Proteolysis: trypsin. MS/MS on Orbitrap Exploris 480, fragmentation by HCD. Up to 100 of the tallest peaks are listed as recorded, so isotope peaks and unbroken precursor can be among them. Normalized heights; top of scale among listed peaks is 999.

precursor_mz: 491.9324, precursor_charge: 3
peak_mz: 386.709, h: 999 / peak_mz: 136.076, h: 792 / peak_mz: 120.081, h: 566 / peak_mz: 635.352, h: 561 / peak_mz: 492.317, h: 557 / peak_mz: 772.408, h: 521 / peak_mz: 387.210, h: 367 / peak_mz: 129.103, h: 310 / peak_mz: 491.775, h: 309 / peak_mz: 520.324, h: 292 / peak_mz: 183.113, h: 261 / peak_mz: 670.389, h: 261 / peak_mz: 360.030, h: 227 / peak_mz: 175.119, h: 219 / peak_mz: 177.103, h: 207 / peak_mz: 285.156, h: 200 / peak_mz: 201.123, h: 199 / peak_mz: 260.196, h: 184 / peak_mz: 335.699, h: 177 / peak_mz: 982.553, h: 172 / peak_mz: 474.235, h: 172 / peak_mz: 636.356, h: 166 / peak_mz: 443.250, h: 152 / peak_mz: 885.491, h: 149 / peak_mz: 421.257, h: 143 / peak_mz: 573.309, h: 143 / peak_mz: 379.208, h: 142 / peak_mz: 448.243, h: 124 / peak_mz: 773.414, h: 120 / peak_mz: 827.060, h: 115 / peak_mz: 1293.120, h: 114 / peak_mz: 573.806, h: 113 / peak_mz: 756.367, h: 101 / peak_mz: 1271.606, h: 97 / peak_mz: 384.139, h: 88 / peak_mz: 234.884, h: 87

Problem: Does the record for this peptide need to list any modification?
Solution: No, nothing to report.

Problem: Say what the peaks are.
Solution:
m/z 175.119: y1
m/z 421.257: y3
m/z 520.324: y4
m/z 635.352: y5
m/z 772.408: y6
m/z 386.709: y6^2+
m/z 885.491: y7
m/z 443.250: y7^2+
m/z 982.553: y8
m/z 573.309: y9^2+
m/z 474.235: b4-18
m/z 183.113: internal-SI-18
m/z 201.123: internal-SI
m/z 120.081: immonium F
m/z 136.076: immonium Y
m/z 387.210: y6^2+ M+1
m/z 573.806: y9^2+ M+1
m/z 636.356: y5 M+1
m/z 773.414: y6 M+1

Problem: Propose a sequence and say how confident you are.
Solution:
1) QSIYPLHDVFVR (0.99)

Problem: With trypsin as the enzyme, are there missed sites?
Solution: No.

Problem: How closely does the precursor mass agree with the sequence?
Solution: Theoretical m/z = 491.9331, thus error = -1.5 ppm.

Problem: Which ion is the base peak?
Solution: At m/z 386.709 the ion is y6^2+, which denotes the last 6 residues (HDVFVR), charge 2+.